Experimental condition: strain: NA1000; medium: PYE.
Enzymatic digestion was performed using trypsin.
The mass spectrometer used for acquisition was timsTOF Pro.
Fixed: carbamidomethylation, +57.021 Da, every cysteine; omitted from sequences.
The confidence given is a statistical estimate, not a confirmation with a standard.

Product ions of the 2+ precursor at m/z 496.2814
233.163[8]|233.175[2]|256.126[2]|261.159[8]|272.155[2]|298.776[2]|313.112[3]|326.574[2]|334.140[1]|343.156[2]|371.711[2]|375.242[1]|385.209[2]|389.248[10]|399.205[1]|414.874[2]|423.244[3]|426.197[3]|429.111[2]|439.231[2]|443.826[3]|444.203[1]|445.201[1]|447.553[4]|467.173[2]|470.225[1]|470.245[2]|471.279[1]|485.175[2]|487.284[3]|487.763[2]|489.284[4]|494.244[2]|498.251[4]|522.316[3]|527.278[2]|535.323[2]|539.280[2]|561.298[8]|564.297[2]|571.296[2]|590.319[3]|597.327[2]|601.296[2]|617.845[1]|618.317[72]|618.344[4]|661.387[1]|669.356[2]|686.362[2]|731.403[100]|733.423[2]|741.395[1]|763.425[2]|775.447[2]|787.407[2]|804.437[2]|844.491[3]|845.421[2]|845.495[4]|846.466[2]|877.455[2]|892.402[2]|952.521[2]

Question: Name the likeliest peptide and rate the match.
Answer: FLLGGDTIR - secure, 99%

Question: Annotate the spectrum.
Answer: y3 at 389.248, y5 at 561.298, y6 at 618.317, y7 at 731.403, y8 at 844.491, b2 at 261.159, y6-17 at 601.296, a2 at 233.163, prec-17^2+ at 487.763

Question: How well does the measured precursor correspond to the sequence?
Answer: Using the theoretical m/z of 496.2822, one obtains an error of -1.6 ppm.